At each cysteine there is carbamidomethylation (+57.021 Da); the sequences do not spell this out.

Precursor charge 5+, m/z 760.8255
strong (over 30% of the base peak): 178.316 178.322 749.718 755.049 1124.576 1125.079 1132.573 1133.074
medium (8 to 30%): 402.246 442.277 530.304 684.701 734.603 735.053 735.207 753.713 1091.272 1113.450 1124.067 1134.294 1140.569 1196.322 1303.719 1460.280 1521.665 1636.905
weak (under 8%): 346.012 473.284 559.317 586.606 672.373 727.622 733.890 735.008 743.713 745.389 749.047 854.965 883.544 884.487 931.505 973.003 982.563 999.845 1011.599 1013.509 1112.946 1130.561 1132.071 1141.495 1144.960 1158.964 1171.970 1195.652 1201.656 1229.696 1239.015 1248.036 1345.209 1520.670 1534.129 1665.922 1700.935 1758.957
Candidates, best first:
#1 AKANAGKPKDPTFIPAPIQAKTSPVDEKALQDQLVL (90%)
Intensity explained: 12%
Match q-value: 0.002
Protein: Angiotensinogen (AGT, P01019)
Position in protein: 46-81
Organism: Homo sapiens
Residues the ladder does not order: A1-K2, K7-K9, D10-F13, I14-A20, K21-E27, K28-L34, V35-L36
Peak annotations:
1011.599  z9+
884.487  z16++
1229.696  z23++
1091.272  z30+++
1171.970  z33+++
1195.652  z34+++
402.246  c4+
473.284  c5+
530.304  c6+
883.544  c9+
442.277  c9++
672.373  c13++
1196.322  c34+++

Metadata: Sample origin: Homo sapiens. Sample conditions: method: Orbitrap Fusion Lumos, chymotrypsin digest, EThcD. Peptides were generated by digestion with chymotrypsin. MS/MS fragmentation: EThcD.